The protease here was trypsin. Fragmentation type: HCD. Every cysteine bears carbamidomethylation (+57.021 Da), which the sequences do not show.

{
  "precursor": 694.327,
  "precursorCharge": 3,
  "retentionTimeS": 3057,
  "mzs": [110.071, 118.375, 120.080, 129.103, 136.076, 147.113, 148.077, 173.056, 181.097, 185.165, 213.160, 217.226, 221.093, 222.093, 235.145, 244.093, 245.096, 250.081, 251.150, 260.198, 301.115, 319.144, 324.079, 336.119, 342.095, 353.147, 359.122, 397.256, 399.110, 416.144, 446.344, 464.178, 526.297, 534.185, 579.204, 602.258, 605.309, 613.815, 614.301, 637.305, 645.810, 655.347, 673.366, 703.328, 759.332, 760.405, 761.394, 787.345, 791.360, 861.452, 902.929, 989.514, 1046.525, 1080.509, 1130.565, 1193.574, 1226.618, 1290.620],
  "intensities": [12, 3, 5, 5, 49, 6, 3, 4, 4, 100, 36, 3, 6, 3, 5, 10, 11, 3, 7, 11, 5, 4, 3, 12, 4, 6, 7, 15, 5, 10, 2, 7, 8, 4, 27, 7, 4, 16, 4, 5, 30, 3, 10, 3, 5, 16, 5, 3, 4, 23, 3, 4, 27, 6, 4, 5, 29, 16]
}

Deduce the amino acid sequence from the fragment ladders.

Precursor neutral mass is 2079.959 Da (m/z 694.327, charge state 3+).

From the C-terminus, the y series, with water plus one proton (19.018) as its origin:
y1 147.113: +128.095 = K
y2 260.198: +113.085 = L/I
y3 397.256: +137.058 = H
y4 526.297: +129.041 = E
y5 673.366: +147.069 = F
y6 760.405: +87.039 = S
y7 861.452: +101.047 = T
y8 989.514: +128.062 = Q
y9 1046.525: +57.011 = G
y10 1193.574: +147.049 = M(+15.99)
y11 1290.620: +97.046 = P
The gap from the last y ion to the whole peptide (MH+) is 790.35, which corresponds to an unassigned stretch

For the b series, read from the N-terminus and start from a proton (1.007):
b2 213.160: +212.153 = a gap that may be L/I + V (this step gives no order)
b? 791.360: +578.200 = an unassigned stretch

Combined: [gap 212.153][gap 578.200]PM(+15.99)GQTSFEHLK. These steps give only the mass of each gap. L stands for leucine or isoleucine, which have the same mass.

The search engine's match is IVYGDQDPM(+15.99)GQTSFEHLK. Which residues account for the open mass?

212.153 Da is IV, whose residues add up to 212.152.
578.200 Da is YGDQD, whose residues add up to 578.197.
Total: 2079.957 Da calculated, 2079.959 Da from the precursor.

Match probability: 95%
Peaks accounted for:
- Imm-H, 110.071
- Imm-F, 120.080
- y1-H2O, 129.103
- Imm-Y, 136.076
- y1, 147.113
- internal-GD, 173.056
- a2, 185.165
- b2, 213.160
- internal-YG, 221.093
- internal-DQ, 244.093
- internal-PM(+15.99), 245.096
- internal-HL, 251.150
- y2, 260.198
- internal-GDQ, 301.115
- internal-YGD, 336.119
- internal-DQD, 359.122
- y3, 397.256
- internal-GDQD, 416.144
- internal-YGDQ, 464.178
- y4, 526.297
- y11-CH4SO²⁺, 613.815
- y11-NH3²⁺, 637.305
- y11²⁺, 645.810
- y5-H2O, 655.347
- y5, 673.366
- y12²⁺, 703.328
- y6, 760.405
- b7, 791.360
- y7, 861.452
- y8, 989.514
- y9, 1046.525
- y10, 1193.574
- y11-CH4SO, 1226.618
- y11, 1290.620